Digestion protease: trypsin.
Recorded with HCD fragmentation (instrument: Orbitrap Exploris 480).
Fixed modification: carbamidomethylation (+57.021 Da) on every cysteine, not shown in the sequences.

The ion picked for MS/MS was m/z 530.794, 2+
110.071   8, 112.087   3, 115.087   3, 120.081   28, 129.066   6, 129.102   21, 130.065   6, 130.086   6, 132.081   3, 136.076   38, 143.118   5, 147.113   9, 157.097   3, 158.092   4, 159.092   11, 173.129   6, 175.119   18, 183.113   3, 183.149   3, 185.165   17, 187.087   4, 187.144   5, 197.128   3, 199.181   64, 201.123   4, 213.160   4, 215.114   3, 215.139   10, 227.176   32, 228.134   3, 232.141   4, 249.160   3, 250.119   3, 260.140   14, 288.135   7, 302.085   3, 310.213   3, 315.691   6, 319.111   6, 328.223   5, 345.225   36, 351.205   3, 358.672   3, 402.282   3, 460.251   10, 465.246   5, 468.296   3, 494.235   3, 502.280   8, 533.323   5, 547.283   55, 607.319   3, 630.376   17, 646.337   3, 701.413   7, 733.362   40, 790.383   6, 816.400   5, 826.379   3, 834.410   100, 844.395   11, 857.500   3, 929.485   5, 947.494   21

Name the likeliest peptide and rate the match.
ILTWSDLGR
How sure: confident, 99%
Lower-ranked matches: n/a

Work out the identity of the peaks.
175.119 y1, 232.141 y2, 345.225 y3, 460.251 y4, 547.283 y5, 733.362 y6, 834.410 y7, 947.494 y8, 227.176 b2, 328.223 b3, 158.092 y1-NH3, 215.114 y2-NH3, 358.672 y6-NH3 2+, 816.400 y7-H2O, 929.485 y8-H2O, 465.246 y8-H2O 2+, 310.213 b3-H2O, 199.181 a2, 187.144 int(LT-CO), 197.128 int(LT-H2O), 215.139 int(LT), 260.140 int(TW-CO), 288.135 int(TW), 112.087 imm(R-NH3), 159.092 imm(W)

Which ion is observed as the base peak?
mz=834.410; ion=y7; description=the last 7 residues (TWSDLGR), charge 1+

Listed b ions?
b2 and b3.

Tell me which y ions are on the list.
y1, y2, y3, y4, y5, y6, y7 and y8.

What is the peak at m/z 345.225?
The peak at m/z 345.225 belongs to y3, i.e. the last 3 residues (LGR), charge 1+.